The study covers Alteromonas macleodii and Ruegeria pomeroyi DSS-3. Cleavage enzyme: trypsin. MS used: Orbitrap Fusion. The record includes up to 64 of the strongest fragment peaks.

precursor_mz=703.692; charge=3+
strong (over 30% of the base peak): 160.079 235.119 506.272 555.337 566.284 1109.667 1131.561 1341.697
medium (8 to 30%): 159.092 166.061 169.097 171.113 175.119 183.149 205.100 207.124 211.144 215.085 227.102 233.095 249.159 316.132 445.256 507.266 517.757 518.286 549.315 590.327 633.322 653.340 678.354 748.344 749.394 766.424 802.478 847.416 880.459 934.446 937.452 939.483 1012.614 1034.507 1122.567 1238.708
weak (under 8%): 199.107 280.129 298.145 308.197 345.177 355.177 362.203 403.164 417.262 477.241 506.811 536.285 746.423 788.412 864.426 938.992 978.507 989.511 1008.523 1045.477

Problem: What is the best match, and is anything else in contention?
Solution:
- MTTSIPHPLPPGMAEGFVAR (confidence 99%)

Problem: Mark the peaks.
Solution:
175.12	y1
549.32	y5
678.35	y6
749.39	y7
937.45	y9
1034.51	y10
517.76	y10^2+
1131.56	y11
566.28	y11^2+
1341.70	y13
788.41	y15^2+
938.99	y18^2+
989.51	y19^2+
233.10	b2
978.51	b9
215.09	b2-H2O
316.13	b3-H2O
403.16	b4-H2O
847.42	b8-H2O
205.10	a2
308.20	int PLP
445.26	int IPHP
Another precursor seems to contribute: VALNQNLFPAYR (2+, m/z 703.38): b2 171.11, y4 506.27, y5 653.34, y6 766.42, y8 1008.52, y9 1122.57